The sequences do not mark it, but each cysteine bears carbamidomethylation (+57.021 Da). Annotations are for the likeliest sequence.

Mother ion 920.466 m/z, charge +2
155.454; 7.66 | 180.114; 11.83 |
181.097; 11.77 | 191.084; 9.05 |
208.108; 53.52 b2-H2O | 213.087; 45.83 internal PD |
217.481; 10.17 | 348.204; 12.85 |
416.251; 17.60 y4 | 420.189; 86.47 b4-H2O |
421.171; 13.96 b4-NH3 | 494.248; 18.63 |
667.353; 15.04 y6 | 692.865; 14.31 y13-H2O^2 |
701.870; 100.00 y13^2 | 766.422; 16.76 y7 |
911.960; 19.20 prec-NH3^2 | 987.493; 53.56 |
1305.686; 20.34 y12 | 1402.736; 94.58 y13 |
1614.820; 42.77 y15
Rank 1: QPPDPPVDVEVHNPTAK [90%]
Mods: none | Bonds covered: 6 of 16 | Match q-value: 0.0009 | Source protein: Titin (Ttn, A2ASS6) | Position in protein: 16367-16383 | Observed mass: 1838.917 Da | Order not fixed by the main ion series: Q1-P2, P3-D4, P6-E10, H12-N13, P14-K17

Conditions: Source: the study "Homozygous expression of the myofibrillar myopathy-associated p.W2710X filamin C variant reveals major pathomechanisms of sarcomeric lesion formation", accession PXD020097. Species of origin: Mus musculus. Conditions of this sample: material: soleus muscle fiber sarcoplasm, laser-microdissected; extract: tryptic digest. The digest was prepared with trypsin. Data were collected on Q Exactive.